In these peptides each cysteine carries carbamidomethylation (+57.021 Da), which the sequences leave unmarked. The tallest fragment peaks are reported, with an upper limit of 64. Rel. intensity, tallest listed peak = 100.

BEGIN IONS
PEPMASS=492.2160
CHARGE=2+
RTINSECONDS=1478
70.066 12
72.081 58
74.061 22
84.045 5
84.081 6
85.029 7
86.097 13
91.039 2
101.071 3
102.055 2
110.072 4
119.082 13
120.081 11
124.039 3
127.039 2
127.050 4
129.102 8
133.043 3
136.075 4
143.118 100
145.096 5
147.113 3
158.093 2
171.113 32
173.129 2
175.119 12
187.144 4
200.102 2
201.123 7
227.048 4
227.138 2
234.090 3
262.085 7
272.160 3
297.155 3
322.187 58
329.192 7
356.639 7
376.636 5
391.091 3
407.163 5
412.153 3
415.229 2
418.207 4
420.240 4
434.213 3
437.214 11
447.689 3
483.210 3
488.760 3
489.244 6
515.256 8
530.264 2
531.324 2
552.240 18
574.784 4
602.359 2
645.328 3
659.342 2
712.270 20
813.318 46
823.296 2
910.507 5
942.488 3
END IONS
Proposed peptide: AVTCDDFR (firm)
Modified residues: only the fixed ones; Bond coverage: 6 of 7; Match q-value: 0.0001; Measured neutral mass: 982.417 Da; Residues whose order the peaks leave open: A1-V2
Fragment annotation: imm(V) at 72.081; imm(T) at 74.061; imm(F) at 120.081; imm(C(cam)) at 133.043; a2 at 143.118; y1-NH3 at 158.093; b2 at 171.113; int(VT-CO) at 173.129; y1 at 175.119; int(VT) at 201.123; int(TC-CO) at 234.090; int(TC) at 262.085; b3 at 272.160; y2 at 322.187; y5^2+ at 356.639; int(CDD) at 391.091; y6^2+ at 407.163; y3 at 437.214; y7-H2O^2+ at 447.689; precursor-H2O^2+ at 483.210; y4 at 552.240; y5 at 712.270; y6 at 813.318

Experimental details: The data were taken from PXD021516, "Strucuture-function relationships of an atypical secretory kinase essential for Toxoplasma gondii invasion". Taxon: Toxoplasma gondii GT1. Enzyme used for proteolysis: trypsin. Acquisition was done on Q Exactive Plus.